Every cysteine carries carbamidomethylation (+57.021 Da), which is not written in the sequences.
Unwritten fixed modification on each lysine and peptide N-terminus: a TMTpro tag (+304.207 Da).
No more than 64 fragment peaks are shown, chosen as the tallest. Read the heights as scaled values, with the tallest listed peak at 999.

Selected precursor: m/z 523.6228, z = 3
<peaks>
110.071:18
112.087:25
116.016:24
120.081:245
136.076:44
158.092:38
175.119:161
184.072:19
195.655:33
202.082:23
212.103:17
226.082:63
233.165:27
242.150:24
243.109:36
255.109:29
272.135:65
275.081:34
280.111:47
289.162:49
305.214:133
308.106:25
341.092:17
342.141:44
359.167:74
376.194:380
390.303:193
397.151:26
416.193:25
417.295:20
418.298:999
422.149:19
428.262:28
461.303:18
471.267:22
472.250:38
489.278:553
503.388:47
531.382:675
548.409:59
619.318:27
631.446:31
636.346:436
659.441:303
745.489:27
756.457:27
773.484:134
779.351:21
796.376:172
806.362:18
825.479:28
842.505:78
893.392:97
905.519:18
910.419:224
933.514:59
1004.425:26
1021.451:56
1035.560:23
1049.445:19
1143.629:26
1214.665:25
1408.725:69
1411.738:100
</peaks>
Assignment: IIQNCFLSNR, probability 99%
Mods: only the fixed ones; Formula: C62[13C]7H114N18[15N]2O19S; Calculated mass: 1567.8465 Da; Error: +0.0 ppm; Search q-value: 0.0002; Residues the ladder does not order: none
Annotation: [(112.09, "R-17 immonium"), (120.08, "F immonium"), (158.09, "y1-17"), (175.12, "y1"), (184.07, "int. SN-18"), (202.08, "int. SN"), (242.15, "int. IQ"), (243.11, "int. QN"), (272.14, "y2-17"), (275.08, "int. NC"), (280.11, "int. CF-28"), (289.16, "y2"), (305.21, "intact tag"), (308.11, "int. CF"), (359.17, "y3-17"), (376.19, "y3"), (390.30, "a1"), (418.30, "b1"), (422.15, "int. NCF"), (471.27, "y4-18"), (472.25, "y4-17"), (489.28, "y4"), (503.39, "a2"), (531.38, "b2"), (619.32, "y5-17"), (631.45, "a3"), (636.35, "y5"), (659.44, "b3"), (745.49, "a4"), (756.46, "b4-17"), (773.48, "b4"), (779.35, "y6-17"), (796.38, "y6"), (893.39, "y7-17"), (905.52, "a5"), (910.42, "y7"), (933.51, "b5"), (1021.45, "y8-17")]

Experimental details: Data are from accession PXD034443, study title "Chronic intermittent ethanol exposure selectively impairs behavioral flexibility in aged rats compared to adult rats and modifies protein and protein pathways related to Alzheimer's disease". Species: Rattus norvegicus. Sample details: material: hippocampus; time: aged (70 weeks old at start); tmt mix: ethanol gavage and water gavage rats; fraction: 16. enzyme=trypsin. Data were collected on Q Exactive HF.